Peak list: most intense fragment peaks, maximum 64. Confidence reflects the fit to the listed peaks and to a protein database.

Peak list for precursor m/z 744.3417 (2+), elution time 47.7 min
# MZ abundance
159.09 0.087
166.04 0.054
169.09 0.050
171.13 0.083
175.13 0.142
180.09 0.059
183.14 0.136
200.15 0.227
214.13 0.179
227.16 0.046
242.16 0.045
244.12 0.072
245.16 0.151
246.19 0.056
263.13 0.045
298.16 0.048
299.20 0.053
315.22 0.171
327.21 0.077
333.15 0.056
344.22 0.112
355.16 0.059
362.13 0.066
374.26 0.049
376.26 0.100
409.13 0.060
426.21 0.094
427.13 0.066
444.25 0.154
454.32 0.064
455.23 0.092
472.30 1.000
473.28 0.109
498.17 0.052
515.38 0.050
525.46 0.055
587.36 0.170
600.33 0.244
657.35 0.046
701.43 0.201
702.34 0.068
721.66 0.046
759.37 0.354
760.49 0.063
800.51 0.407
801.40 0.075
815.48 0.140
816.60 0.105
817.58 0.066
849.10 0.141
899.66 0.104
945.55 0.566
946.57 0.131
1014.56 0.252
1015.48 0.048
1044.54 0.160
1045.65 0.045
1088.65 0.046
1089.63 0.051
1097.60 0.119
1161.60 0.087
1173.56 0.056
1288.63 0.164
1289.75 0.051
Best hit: AQDEVWGDDPTVR
Estimated confidence: confident, 99%
Other contenders: none close
Mods: none; Explained intensity: 50%; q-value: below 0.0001; Source protein: Flavin-dependent monooxygenase, oxygenase subunit HsaA (MSMEI_5877, I7FLY1); Species: Mycolicibacterium smegmatis; Order not shown by the fragments: A1-Q2, G7-D8, P10-V12
Peak annotations: 175.13 y1; 472.30 y4; 587.36 y5; 759.37 y7; 945.55 y8; 1044.54 y9; 1173.56 y10; 1288.63 y11; 200.15 b2; 315.22 b3; 444.25 b4; 454.32 y4-H2O; 455.23 y4-NH3; 183.14 b2-NH3; 298.16 b3-NH3; 426.21 b4-H2O; 515.38 a5; 159.09 immonium W; 760.49 y7 M+1; 946.57 y8 M+1; 1045.65 y9 M+1; 1289.75 y11 M+1

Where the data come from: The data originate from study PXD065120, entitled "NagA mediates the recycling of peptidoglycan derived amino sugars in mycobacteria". Sample organism: Mycolicibacterium smegmatis. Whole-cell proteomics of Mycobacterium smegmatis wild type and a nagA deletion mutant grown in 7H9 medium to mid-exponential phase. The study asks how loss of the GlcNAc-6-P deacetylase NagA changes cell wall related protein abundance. enzyme=trypsin. MS instrument: Orbitrap Fusion. Fragment tolerance: 0.5 m/z.